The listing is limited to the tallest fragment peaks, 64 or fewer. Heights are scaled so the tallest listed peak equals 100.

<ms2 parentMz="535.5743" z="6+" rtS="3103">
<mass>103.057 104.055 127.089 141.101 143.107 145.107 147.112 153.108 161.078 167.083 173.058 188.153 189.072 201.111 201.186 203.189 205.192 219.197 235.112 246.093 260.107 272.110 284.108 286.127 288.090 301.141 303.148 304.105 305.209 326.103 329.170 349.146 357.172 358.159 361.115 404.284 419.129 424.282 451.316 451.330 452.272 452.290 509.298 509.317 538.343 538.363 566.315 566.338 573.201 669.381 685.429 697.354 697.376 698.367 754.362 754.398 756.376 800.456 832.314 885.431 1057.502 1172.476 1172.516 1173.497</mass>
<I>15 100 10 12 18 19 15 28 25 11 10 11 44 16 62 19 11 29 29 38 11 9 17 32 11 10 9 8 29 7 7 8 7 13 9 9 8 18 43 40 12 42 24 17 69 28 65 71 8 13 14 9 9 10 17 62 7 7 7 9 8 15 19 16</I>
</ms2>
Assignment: [+304.2054]-FGGMGMGDDPMGAMGAMGGMGGMDFSK[+304.2054] [fairly confident, 90%]
Mods: an iTRAQ 8-plex tag on the N-terminus and an iTRAQ 8-plex tag on K27; Chemical formula: C119[13C]14H210N34[15N]2O41S7; Theoretical neutral mass: 3207.3910 Da; Error: +3.5 ppm; Bond coverage: 11 of 26
Peak labels: 104.06 -> M immonium; 538.34 -> y2; 566.32 -> b3; 754.40 -> b5; 451.32 -> y1; 452.29 -> b1; 246.09 -> GGM internal; 509.30 -> b2; 1172.52 -> b9; 424.28 -> a1; 685.43 -> y3; 260.11 -> MGA internal; 885.43 -> b6; 697.35 -> b4; 800.46 -> y4

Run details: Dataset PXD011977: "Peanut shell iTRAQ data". The biological material was derived from Arachis hypogaea. Experimental condition: run type: fraction series; material: shell; extract: high-pH reversed-phase peptide fraction; itraq channels: mixed treatment conditions. Digestion of the proteins employed trypsin. The instrument used was TripleTOF 5600.